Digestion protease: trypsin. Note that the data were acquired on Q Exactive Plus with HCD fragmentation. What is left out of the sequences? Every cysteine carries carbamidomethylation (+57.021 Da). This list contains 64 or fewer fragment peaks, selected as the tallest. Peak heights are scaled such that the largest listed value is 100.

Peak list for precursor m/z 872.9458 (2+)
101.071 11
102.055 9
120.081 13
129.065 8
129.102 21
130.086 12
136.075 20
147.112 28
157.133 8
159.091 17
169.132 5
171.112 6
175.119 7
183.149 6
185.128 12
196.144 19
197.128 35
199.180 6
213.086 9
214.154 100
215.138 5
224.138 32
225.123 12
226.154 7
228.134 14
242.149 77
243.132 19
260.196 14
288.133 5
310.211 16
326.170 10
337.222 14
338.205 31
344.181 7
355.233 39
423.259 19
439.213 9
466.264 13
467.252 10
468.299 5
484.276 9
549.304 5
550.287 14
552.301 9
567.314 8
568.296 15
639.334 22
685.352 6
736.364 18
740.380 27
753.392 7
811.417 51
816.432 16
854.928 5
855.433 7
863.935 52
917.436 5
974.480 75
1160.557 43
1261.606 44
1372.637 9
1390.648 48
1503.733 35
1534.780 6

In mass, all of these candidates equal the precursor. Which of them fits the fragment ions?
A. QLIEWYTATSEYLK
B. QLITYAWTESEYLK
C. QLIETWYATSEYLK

(C)
Looking at matched b and y ions, we get 13 for A, 9 for B and 15 for C.

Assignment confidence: 0.99
What each peak is: 101.071 -> a1 | 102.055 -> immonium E | 129.102 -> y1-H2O | 130.086 -> y1-NH3 | 136.075 -> immonium Y | 147.112 -> y1 | 159.091 -> immonium W | 214.154 -> a2 | 215.138 -> int. IE-CO | 224.138 -> b2-H2O | 225.123 -> b2-NH3 | 242.149 -> b2 | 243.132 -> int. IE | 260.196 -> y2 | 288.133 -> int. TW | 326.170 -> int. IET-H2O | 337.222 -> b3-H2O | 338.205 -> b3-NH3 | 344.181 -> int. IET | 355.233 -> b3 | 423.259 -> y3 | 466.264 -> b4-H2O | 467.252 -> b4-NH3 | 484.276 -> b4 | 552.301 -> y4 | 567.314 -> b5-H2O | 568.296 -> b5-NH3 | 639.334 -> y5 | 740.380 -> y6 | 753.392 -> b6-H2O | 811.417 -> y7 | 863.935 -> precursor-H2O++ | 917.436 -> b7-NH3 | 974.480 -> y8 | 1160.557 -> y9 | 1261.606 -> y10 | 1372.637 -> y11-H2O | 1390.648 -> y11 | 1503.733 -> y12